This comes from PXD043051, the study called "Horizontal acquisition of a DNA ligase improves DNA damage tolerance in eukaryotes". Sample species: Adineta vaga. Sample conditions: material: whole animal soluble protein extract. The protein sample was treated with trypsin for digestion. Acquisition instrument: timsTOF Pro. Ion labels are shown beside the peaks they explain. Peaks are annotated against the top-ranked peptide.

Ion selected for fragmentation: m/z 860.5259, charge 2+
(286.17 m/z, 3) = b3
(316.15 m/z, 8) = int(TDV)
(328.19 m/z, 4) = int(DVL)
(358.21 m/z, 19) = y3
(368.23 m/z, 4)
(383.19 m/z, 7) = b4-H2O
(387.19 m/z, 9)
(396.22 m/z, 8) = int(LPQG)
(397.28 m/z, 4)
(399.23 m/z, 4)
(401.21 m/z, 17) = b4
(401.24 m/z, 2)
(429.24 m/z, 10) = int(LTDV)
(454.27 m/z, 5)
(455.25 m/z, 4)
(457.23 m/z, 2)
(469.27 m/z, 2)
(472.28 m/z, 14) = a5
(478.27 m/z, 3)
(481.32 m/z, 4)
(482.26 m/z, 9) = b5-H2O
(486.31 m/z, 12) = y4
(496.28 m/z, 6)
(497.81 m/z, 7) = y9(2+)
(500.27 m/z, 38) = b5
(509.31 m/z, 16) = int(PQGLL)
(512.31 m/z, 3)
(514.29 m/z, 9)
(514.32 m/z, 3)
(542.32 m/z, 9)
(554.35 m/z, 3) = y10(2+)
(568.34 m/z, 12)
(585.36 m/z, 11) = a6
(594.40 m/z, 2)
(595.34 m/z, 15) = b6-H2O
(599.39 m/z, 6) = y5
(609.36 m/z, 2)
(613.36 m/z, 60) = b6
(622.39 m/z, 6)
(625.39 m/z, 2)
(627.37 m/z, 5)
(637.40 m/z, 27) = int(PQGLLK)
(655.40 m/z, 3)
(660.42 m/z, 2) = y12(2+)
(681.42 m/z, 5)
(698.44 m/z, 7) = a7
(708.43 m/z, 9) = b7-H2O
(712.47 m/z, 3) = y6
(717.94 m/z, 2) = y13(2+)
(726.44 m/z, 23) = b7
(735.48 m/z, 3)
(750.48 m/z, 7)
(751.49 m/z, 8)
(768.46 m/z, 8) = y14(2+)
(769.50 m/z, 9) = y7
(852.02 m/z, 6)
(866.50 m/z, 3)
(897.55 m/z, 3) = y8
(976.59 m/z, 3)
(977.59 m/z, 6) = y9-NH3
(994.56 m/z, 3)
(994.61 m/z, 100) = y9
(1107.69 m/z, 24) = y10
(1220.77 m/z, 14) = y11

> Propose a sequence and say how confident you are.
ALTDVLLPQGLLKPNK (confident, 99%)